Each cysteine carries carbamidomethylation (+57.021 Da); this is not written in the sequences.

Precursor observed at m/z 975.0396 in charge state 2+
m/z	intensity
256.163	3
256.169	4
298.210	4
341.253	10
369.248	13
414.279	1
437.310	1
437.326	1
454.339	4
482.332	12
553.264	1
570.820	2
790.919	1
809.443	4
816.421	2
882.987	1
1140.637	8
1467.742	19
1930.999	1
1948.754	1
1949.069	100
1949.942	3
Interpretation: LAALIPDDPKVAEQLAER (0.90)
Chemical formula: C86H145N23O28 | Mass error: +0.9 ppm | Matched intensity: 94% | Cleavages seen: 6 of 17 | Source protein: Poly(A) polymerase/tRNA-nucleotidyltransferase (CCNA_00413, A0A0H3C6S6) | Location: 269-286 | Taxon: Caulobacter vibrioides | Stretches of unproven order: L1-A2, P6-D8, P9-V11, A12-R18
Fragment matches: b3 256.163, internal-ALI 298.210, a4 341.253, b4 369.248, a5 454.339, b5 482.332, internal-PDDPK 553.264, y10++ 570.820, y14++ 790.919, b8 809.443, y7 816.421, y16++ 882.987, y10 1140.637, y13 1467.742, prec 1949.069

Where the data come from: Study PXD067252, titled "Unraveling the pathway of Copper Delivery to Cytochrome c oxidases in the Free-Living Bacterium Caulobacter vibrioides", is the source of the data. The sample was taken from Caulobacter vibrioides NA1000. Proteins were subjected to digestion with trypsin. Data acquired on timsTOF Pro.